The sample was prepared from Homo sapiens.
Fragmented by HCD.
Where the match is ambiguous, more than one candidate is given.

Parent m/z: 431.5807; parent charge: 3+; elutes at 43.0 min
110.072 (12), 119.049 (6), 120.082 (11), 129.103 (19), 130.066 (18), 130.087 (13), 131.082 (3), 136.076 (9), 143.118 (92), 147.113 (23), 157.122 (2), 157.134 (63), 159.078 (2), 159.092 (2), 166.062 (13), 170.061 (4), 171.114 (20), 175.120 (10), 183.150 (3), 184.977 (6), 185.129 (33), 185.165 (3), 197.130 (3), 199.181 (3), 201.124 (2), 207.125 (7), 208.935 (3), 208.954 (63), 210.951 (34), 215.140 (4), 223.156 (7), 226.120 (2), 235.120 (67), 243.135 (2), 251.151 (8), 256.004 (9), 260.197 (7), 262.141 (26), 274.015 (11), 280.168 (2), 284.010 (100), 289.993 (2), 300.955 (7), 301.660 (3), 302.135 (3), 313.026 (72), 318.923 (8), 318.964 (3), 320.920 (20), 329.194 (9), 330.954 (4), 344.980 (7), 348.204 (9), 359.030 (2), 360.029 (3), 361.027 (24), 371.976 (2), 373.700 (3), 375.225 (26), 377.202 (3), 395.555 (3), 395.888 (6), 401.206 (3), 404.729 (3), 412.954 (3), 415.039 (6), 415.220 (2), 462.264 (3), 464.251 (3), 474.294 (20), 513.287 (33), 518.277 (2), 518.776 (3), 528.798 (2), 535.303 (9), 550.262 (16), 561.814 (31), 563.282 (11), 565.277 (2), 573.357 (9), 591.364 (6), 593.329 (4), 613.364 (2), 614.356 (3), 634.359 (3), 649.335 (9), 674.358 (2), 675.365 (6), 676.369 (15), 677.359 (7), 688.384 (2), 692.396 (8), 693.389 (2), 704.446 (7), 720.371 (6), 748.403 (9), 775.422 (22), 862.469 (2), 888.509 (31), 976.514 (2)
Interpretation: GLPHISDVVLDK
Confidence: 0.99
Alternative assignments: -
PTMs: none
Formula: C58H97N15O18
Theoretical neutral mass: 1291.7136 Da
Precursor mass error: +5.2 ppm
Source protein: Eukaryotic translation initiation factor 4 gamma 1 (EIF4G1, Q04637)
Location: 632-643
Protein's organism: Homo sapiens
Order taken from the database: G1-L2
Matched peaks: 110.072 (imm(H)) | 129.103 (y1-H2O) | 130.087 (y1-NH3) | 143.118 (a2) | 147.113 (y1) | 171.114 (b2) | 262.141 (y2) | 302.135 (internal-SDV) | 348.204 (internal-LPH) | 375.225 (y3) | 401.206 (internal-SDVV) | 415.220 (internal-ISDV) | 474.294 (y4) | 513.287 (y9 2+) | 550.262 (internal-PHISD) | 561.814 (y10 2+) | 573.357 (y5) | 649.335 (internal-PHISDV) | 688.384 (y6) | 720.371 (b7) | 775.422 (y7) | 888.509 (y8)